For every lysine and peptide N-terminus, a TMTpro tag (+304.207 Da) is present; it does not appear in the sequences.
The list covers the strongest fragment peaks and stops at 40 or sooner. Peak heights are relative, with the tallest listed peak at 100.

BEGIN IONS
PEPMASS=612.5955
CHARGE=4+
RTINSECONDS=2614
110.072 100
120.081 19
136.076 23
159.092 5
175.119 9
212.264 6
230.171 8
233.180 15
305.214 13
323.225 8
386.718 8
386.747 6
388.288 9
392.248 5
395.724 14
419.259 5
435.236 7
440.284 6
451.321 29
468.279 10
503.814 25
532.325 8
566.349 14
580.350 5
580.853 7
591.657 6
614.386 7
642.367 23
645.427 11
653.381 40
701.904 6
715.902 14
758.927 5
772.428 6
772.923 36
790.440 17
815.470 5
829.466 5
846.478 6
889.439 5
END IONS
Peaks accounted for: {"y1 +K": 451.321, "y2 +D": 566.349, "y3 +S": 653.381, "y4 +H": 790.440, "y4^2": 395.724, "b4^2": 503.814, "b5^2 +G": 532.325, "b7^2 +YG": 642.367, "b8^2 +F": 715.902, "b9^2 +N": 772.923, "b10^2 +L": 829.466, "y4-18": 772.428, "y4-18^2": 386.718, "imm(H)": 110.072, "imm(F)": 120.081, "imm(Y)": 136.076, "tag ion": 305.214}
Proposed peptides:
  KGPN[Deamidated]GYGFNLHSDK - 95%
Modifications: deamidation on N4
Taxon: Mus musculus

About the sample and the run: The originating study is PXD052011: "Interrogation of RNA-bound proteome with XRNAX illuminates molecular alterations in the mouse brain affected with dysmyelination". Species of origin: Mus musculus. Conditions of this sample: material: whole brain. Digested with trypsin. Instrument: Q Exactive HF-X; fragmentation: HCD.